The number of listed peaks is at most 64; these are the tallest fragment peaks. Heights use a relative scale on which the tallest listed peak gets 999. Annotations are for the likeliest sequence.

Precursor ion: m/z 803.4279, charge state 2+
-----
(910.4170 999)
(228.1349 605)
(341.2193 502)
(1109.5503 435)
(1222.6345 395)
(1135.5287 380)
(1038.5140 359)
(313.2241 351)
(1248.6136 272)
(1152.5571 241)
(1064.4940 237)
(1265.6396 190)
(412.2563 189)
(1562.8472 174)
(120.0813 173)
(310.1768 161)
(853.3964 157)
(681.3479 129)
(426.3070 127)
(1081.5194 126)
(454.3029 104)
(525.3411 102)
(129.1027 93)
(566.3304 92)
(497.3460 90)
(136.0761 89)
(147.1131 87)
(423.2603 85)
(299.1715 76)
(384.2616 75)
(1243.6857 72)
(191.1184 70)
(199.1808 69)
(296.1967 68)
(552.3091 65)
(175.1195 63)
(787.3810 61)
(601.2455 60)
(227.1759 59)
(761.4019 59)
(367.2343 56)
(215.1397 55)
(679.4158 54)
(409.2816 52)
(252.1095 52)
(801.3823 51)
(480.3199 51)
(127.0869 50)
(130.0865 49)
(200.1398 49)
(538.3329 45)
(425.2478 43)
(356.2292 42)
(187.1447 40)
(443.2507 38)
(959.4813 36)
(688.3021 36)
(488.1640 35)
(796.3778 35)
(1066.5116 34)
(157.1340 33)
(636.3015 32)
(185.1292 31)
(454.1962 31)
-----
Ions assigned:
mz,ion
147.1131,y(1)
310.1768,y(2)
423.2603,y(3)
552.3091,y(4)
681.3479,y(5)
796.3778,y(6)
853.3964,y(7)
910.4170,y(8)
1081.5194,y(9)
1152.5571,y(10)
1265.6396,y(11)
228.1349,b(3)
341.2193,b(4)
454.3029,b(5)
525.3411,b(6)
129.1027,y(1)-H2O
130.0865,y(1)-NH3
1064.4940,y(9)-NH3
1135.5287,y(10)-NH3
1248.6136,y(11)-NH3
679.4158,b(7)-NH3
200.1398,a(3)
313.2241,a(4)
426.3070,a(5)
497.3460,a(6)
157.1340,LA-CO internal
185.1292,LA internal
199.1808,LI-CO internal
227.1759,LI internal
356.2292,LAK(+43.01) internal
136.0761,imm Y
Sequence: GGLILAK(+43.01)GGDEELYK - 0.90
Formula: C71H116N18O24 | Precursor mass error: +0.2 ppm | Matched intensity: 64%

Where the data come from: The biological source of the sample is Enterobacter cloacae. Sample conditions: strain: ATCC 23355; material: cell lysate; extract: streptavidin enrichment of click-labelled proteins. Cleavage enzyme: trypsin. The data come from Q Exactive Plus. The software merged each recognised isotope cluster into one peak at charge 1.